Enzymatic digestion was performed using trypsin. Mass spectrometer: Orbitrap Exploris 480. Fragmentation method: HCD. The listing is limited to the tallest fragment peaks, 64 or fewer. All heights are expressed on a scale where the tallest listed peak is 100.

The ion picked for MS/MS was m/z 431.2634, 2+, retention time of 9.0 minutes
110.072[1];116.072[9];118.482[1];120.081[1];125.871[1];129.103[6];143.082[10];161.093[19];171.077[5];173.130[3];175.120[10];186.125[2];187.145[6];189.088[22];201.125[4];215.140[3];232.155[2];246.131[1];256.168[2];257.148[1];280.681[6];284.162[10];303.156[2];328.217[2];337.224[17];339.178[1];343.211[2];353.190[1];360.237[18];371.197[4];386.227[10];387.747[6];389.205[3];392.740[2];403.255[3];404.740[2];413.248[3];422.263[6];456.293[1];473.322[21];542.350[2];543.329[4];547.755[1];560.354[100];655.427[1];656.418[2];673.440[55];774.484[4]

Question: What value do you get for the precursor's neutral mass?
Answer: 860.512 Da, where the mass equals 2 times (m/z − 1.00728).

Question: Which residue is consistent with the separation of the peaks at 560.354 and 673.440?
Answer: Observed 113.086, residue mass 113.084, matched to leucine or isoleucine (L/I).

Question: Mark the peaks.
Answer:
175.120 → y1
360.237 → y3
473.322 → y4
560.354 → y5
280.681 → y5^2+
673.440 → y6
337.224 → y6^2+
774.484 → y7
387.747 → y7^2+
189.088 → b2
389.205 → b4
343.211 → y3-NH3
456.293 → y4-NH3
542.350 → y5-H2O
543.329 → y5-NH3
655.427 → y6-H2O
656.418 → y6-NH3
328.217 → y6-H2O^2+
171.077 → b2-H2O
284.162 → b3-H2O
371.197 → b4-H2O
161.093 → a2
422.263 → precursor-H2O^2+
173.130 → internal-IS-CO
186.125 → internal-GK
187.145 → internal-TI-CO
201.125 → internal-IS
215.140 → internal-TI

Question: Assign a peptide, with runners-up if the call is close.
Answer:
1) STISLGKR (99%)